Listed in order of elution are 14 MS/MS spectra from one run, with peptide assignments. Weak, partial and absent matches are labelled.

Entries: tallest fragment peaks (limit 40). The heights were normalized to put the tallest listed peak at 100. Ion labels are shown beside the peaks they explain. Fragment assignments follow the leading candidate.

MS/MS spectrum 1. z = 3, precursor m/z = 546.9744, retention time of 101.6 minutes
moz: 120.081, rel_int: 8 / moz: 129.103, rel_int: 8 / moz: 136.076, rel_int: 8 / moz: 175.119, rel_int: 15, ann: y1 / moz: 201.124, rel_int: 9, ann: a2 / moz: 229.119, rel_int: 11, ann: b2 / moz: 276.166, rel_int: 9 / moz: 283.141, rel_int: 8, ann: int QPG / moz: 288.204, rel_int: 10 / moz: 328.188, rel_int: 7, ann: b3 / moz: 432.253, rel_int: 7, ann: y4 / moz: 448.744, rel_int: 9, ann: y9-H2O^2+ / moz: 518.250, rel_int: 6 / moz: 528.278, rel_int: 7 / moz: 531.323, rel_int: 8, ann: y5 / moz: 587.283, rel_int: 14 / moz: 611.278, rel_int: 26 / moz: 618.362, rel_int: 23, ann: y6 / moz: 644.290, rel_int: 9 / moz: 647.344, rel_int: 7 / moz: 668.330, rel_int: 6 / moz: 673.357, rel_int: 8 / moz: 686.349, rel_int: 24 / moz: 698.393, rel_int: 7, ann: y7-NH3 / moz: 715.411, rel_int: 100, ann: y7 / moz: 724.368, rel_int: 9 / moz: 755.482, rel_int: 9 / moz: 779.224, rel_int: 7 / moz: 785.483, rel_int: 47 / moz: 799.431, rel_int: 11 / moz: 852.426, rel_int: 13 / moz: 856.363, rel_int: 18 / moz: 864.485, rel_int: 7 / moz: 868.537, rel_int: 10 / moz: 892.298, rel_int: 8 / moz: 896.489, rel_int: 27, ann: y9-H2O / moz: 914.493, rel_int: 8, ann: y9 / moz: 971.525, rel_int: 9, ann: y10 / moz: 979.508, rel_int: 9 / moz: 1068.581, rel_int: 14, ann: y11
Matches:
- VEVLQPGQAPSVLGSR selected as M+2 (prob. 98%)

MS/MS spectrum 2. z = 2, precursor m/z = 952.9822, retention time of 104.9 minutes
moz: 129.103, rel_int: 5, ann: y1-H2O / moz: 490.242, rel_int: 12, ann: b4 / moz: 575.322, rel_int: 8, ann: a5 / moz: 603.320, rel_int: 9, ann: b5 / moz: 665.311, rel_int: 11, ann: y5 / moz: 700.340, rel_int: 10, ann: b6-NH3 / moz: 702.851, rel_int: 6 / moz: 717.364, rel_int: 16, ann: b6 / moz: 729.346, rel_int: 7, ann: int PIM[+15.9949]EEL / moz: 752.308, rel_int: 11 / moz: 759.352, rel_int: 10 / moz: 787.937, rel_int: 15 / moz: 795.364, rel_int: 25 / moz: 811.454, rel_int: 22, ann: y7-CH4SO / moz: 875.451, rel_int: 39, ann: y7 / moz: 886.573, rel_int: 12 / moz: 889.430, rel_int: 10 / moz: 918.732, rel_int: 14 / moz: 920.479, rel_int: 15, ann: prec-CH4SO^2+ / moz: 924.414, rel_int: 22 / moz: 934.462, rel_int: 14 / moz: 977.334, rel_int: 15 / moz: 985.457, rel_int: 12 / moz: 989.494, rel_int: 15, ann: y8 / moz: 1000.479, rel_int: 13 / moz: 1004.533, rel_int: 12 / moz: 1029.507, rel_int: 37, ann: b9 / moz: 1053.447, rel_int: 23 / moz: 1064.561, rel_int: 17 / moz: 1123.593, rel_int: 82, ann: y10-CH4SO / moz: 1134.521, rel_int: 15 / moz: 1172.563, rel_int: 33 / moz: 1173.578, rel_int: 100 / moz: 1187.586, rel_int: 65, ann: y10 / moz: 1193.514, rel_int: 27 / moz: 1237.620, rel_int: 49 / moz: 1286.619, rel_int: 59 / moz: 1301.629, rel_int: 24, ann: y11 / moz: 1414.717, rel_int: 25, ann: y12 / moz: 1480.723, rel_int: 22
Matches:
- KTMEINPTNPIM[+15.9949]EELK selected as M+1 (prob. 90%)

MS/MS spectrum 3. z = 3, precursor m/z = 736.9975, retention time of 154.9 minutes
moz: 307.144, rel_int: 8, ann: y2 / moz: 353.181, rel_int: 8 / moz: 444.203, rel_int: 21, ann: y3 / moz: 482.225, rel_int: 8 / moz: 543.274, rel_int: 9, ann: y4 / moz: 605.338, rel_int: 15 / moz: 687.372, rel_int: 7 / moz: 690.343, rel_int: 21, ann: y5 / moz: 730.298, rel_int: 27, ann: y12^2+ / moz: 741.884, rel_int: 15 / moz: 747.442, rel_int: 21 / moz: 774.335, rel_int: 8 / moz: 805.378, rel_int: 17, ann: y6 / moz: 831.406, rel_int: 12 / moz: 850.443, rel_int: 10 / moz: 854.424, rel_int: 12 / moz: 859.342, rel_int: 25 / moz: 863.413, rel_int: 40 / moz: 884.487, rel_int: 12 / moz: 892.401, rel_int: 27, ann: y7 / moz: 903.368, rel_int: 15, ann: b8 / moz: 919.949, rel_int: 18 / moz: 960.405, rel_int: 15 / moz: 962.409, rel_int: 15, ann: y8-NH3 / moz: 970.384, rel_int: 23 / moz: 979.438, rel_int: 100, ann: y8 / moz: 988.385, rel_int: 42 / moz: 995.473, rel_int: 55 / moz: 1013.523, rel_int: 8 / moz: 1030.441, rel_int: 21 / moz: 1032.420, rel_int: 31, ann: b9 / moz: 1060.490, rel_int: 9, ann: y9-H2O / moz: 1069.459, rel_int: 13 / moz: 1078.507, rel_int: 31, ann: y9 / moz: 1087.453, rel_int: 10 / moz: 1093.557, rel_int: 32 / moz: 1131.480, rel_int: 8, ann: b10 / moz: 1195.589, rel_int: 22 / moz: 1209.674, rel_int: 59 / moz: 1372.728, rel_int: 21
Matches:
- GIISYTDEEVVSSDFVHC[+57.0215]K plus an aluminium ion in place of three protons (+23.958 Da), site not determined (prob. 90%)

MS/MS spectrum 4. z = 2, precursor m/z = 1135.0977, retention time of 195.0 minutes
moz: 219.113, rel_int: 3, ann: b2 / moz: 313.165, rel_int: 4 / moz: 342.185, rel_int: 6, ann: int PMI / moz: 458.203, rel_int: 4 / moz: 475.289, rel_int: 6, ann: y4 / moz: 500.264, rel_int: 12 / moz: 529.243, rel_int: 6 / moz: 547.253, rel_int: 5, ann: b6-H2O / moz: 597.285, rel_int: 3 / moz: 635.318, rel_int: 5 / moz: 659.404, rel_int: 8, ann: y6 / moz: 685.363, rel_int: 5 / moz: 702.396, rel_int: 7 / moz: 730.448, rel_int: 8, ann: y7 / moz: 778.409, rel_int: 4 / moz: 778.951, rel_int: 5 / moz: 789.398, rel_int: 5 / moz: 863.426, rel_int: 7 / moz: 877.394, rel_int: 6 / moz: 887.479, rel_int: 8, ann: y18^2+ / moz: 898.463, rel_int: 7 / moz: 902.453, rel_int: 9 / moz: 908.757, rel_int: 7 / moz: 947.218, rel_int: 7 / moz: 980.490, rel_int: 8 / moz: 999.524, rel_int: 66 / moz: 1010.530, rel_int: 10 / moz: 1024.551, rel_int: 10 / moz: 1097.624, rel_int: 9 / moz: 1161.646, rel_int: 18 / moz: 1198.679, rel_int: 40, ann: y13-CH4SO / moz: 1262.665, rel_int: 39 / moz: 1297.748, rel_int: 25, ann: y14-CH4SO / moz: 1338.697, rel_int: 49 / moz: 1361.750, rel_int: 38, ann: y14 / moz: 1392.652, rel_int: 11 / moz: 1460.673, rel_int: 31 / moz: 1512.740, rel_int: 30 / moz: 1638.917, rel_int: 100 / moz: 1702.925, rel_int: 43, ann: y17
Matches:
- FASSTAPMIVTGGGM[+15.9949]LAAINTLK selected as M+2 (prob. 90%)

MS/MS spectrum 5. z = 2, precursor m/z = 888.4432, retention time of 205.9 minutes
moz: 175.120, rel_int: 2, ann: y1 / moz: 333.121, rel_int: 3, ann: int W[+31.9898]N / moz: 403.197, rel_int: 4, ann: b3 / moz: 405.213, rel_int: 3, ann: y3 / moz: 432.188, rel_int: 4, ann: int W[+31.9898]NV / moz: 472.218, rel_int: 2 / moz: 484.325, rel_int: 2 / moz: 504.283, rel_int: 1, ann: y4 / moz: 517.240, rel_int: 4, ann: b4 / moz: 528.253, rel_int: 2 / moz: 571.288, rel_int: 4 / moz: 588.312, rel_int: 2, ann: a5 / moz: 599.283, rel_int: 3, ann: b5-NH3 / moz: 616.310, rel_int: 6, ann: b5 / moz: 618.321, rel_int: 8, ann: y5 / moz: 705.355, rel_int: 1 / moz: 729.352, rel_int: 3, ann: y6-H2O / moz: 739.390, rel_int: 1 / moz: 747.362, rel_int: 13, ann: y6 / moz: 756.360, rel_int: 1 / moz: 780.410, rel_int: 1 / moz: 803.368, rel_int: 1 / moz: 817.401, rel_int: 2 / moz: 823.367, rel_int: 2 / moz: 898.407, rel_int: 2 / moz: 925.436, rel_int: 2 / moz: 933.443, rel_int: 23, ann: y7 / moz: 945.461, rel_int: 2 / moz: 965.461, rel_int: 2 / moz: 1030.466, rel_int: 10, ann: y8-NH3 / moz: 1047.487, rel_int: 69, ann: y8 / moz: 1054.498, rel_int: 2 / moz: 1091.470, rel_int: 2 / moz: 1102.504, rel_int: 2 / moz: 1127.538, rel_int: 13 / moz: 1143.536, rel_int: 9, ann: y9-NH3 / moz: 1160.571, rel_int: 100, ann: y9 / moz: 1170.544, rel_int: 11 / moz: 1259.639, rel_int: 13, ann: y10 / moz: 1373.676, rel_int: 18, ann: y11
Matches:
- AIW[+31.9898]NVINWENVTER (prob. 85%)

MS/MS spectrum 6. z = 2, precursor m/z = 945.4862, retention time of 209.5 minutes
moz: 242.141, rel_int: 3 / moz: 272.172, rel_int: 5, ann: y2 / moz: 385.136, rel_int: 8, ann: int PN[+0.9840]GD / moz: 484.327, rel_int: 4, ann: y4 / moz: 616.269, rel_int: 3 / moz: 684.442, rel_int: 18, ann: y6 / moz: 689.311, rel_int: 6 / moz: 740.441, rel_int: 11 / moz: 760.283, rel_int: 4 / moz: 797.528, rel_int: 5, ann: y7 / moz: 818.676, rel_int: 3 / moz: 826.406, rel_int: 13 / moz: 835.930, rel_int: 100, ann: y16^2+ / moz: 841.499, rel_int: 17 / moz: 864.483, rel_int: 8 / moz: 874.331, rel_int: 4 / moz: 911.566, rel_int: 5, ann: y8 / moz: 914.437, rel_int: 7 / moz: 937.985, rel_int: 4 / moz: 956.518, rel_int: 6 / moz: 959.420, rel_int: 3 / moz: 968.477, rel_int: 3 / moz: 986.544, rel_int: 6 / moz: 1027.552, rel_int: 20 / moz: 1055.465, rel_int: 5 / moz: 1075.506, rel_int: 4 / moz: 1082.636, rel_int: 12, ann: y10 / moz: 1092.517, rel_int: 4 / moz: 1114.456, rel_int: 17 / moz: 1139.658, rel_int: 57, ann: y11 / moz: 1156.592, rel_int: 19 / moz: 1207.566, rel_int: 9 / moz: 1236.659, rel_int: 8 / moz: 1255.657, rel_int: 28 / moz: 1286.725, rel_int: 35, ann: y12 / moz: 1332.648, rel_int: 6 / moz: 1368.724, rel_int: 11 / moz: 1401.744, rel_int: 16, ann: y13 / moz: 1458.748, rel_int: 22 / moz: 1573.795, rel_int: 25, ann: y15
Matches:
- AFPN[+0.9840]GDFGGNNISIVLPR selected as M+1 (prob. 90%)

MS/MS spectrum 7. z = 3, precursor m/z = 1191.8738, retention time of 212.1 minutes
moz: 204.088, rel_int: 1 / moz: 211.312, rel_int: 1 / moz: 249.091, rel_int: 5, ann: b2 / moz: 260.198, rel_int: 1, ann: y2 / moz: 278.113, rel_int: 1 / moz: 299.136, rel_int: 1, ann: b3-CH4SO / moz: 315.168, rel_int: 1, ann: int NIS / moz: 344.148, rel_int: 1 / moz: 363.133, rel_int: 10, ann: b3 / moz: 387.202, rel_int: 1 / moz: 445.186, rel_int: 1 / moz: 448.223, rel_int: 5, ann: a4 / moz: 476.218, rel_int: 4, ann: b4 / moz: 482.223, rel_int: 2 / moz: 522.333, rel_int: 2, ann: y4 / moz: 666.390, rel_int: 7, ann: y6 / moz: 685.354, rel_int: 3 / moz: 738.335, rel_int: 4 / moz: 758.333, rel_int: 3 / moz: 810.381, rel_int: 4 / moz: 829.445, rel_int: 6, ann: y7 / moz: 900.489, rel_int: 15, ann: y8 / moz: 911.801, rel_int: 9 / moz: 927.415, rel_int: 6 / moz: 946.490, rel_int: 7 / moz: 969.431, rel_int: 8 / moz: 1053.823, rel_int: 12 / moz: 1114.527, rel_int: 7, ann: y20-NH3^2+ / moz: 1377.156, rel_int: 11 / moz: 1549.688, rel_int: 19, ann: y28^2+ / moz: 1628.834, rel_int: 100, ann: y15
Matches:
- TM[+15.9949]NISC[+57.0215]VDYN[+0.9840]GGFAC[+57.0215]THPSTNMVVAYGSYVLK (prob. 70%)
- TM[+15.9949]NISC[+57.0215]VDYNGGFAC[+57.0215]THPSTNMVVAYGSYVLK selected as M+1 (prob. 15%)
Deamidation and a 13C precursor both add about 1 Da.

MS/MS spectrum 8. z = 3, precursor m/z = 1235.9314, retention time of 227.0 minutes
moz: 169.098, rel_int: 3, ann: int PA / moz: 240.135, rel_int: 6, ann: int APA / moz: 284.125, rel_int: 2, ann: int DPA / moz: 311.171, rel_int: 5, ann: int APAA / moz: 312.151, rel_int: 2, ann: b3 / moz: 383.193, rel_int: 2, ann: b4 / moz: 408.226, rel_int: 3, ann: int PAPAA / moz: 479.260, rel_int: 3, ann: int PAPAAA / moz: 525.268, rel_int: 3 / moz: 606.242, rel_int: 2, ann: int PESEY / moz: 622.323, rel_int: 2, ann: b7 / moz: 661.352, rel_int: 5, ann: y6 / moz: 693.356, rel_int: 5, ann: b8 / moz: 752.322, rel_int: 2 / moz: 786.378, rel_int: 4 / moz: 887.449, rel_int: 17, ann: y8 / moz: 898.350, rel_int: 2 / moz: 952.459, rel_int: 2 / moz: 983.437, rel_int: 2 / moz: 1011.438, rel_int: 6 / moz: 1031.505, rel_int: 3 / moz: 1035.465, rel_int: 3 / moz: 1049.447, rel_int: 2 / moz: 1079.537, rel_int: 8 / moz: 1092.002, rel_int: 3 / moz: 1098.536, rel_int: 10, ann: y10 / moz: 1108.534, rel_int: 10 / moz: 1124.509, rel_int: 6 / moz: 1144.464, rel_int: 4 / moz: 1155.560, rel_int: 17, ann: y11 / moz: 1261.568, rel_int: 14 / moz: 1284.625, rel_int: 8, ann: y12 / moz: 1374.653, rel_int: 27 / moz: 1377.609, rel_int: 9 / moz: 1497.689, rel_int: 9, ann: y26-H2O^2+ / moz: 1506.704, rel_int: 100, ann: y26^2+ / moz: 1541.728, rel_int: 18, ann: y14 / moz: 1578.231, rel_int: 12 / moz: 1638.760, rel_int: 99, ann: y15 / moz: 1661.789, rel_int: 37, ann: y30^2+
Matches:
- VDPAPAAAPESEYEYLLHLPEQEGPNPENATDLK selected as M+1 (prob. 90%)

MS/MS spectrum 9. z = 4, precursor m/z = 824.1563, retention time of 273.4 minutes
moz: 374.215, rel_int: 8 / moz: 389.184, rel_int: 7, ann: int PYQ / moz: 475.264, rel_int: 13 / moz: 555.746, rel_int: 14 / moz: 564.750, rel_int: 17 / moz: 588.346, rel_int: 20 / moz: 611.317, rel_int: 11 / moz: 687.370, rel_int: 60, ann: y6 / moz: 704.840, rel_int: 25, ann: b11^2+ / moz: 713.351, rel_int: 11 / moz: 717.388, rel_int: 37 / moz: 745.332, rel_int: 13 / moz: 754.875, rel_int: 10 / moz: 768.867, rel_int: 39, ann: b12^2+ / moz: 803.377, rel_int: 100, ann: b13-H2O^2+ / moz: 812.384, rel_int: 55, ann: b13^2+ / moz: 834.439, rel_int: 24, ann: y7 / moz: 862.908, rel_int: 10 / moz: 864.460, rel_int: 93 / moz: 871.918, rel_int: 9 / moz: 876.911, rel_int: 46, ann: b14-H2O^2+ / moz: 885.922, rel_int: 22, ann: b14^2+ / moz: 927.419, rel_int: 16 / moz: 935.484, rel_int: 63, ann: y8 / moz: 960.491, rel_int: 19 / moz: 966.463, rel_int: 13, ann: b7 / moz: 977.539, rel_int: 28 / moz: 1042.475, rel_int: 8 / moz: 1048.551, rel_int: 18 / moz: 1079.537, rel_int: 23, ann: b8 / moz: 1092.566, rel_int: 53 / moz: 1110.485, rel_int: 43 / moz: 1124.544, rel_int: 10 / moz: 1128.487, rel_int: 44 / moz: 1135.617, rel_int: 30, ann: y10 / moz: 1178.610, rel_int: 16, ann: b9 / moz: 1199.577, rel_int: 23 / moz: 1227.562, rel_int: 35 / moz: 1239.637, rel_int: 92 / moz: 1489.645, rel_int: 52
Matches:
- FNVLHW[+31.9898]HIVDDQSFPYQSITFPELSNK (prob. 35%)

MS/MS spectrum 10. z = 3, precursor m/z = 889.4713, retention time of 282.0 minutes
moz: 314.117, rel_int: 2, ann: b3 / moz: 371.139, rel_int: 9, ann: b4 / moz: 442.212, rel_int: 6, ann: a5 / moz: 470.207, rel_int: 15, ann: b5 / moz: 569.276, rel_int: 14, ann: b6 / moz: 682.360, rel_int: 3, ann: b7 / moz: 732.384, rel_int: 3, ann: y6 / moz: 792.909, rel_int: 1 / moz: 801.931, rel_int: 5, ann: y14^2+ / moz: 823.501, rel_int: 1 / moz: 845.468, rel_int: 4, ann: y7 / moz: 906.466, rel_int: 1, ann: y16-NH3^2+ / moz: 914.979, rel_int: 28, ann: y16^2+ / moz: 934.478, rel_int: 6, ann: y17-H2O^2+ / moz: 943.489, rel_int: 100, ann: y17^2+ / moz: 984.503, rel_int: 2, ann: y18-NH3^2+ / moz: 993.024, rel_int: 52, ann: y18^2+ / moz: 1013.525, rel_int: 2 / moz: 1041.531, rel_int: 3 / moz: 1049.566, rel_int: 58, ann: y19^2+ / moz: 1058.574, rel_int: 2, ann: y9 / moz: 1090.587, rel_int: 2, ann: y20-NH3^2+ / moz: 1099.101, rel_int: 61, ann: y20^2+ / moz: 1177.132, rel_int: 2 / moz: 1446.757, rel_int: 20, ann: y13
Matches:
- C[+39.9949]AVGVVLVGPERPGYANVLC[+57.0215]GLVQR (prob. 70%)

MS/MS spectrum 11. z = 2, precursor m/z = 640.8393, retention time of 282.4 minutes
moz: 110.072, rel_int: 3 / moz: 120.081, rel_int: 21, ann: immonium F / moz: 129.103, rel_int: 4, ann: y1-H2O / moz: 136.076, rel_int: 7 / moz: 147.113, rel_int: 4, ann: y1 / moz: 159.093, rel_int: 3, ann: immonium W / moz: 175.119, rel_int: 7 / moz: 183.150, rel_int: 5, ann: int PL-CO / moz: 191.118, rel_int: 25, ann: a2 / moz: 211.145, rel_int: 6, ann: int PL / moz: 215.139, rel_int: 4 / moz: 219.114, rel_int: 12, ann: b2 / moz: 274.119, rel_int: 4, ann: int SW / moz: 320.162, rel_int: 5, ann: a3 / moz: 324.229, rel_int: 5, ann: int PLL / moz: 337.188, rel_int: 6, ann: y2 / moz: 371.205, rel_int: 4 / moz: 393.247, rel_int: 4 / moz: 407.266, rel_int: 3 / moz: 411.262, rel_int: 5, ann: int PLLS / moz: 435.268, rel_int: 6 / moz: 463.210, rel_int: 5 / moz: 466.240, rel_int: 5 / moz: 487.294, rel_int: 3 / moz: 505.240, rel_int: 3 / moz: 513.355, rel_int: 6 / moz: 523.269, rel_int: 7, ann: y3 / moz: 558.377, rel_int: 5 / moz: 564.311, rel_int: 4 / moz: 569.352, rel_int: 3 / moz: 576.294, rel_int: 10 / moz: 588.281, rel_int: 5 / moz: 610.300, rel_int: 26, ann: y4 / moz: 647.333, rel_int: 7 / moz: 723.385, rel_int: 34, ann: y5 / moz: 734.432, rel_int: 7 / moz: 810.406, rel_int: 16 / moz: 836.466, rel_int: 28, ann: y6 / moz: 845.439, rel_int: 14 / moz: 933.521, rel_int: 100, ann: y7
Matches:
- AFEPLLSWW[+3.9949]K (prob. 90%)

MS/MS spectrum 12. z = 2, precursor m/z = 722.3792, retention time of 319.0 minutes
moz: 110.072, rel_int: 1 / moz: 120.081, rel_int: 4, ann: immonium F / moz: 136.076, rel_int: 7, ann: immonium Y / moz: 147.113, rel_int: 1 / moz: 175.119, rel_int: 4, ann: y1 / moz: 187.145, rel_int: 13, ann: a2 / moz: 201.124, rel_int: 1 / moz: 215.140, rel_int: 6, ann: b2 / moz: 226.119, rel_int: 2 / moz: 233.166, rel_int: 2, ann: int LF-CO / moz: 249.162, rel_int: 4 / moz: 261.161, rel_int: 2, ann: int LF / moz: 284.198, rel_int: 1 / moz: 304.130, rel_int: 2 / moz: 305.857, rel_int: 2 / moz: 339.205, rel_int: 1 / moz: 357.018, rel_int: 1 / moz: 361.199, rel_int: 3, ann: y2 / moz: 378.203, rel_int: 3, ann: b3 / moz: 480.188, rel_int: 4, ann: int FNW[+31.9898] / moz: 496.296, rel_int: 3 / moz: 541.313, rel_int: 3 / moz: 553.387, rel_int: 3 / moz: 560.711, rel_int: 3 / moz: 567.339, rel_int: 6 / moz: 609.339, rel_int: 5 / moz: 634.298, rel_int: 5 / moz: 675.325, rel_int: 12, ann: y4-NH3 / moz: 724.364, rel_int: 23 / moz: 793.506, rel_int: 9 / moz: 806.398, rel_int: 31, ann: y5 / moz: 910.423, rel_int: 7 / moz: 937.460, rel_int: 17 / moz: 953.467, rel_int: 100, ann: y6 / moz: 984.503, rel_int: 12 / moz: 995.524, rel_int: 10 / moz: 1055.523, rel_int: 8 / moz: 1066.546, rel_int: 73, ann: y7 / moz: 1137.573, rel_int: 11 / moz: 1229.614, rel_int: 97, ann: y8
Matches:
- TLYLFNW[+31.9898]IWR (prob. 85%)

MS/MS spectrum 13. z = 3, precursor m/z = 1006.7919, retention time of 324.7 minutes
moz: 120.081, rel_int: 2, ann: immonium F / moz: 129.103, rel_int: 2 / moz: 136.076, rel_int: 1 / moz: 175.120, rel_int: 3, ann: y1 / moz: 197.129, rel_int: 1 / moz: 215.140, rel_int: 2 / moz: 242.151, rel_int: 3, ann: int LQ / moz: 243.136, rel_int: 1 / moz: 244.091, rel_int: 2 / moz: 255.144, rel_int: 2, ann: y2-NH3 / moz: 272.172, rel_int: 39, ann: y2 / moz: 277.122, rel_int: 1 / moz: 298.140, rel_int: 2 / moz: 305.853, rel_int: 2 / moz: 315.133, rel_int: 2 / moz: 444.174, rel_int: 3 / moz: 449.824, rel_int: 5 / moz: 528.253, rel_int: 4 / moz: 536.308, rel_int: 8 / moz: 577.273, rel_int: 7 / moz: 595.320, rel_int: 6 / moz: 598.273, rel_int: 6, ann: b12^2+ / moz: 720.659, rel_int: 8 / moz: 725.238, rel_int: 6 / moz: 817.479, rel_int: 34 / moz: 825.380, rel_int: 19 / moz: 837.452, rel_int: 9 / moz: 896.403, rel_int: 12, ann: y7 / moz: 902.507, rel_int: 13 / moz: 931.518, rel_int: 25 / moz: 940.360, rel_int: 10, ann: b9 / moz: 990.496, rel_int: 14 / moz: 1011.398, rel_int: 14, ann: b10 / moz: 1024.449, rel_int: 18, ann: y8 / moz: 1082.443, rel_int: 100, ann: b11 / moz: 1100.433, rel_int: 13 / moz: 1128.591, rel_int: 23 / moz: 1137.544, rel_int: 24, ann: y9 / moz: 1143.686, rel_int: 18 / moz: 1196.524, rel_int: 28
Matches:
- VSGEEGHDEAAIMDALQQLQSW[+31.9898]GFDPR (prob. 35%)

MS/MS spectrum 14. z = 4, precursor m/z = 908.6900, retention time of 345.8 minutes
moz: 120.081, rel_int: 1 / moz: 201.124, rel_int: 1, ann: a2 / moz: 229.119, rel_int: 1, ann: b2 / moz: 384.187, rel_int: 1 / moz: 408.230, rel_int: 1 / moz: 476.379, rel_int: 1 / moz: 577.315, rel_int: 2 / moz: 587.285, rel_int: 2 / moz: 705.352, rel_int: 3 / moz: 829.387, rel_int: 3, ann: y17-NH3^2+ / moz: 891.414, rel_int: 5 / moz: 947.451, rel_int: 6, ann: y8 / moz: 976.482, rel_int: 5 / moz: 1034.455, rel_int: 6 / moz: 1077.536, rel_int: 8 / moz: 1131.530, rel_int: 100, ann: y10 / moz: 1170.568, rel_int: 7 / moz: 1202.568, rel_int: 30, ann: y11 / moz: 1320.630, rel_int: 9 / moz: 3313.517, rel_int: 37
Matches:
- EVASAGEAASVVELSQEVAEAAASTAAPSGPMTWAER selected as M+1 (prob. 60%)

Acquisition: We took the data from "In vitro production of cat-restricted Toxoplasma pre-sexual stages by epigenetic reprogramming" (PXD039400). Organisms in this study: Homo sapiens and Toxoplasma gondii RH. Experimental condition: strain: RH AP2XII-1 mAID / AP2XI-2 mAID; material: infected human foreskin fibroblast cells; genotype: AP2XII-1 and AP2XI-2 conditional double knockdown (auxin-inducible degron); treatment: indole-3-acetic acid (AP2 depletion); time: 48 h; medium: DMEM with 10% fetal bovine serum. The peptides result from digestion with trypsin. Mass spectrometer used: Q Exactive HF.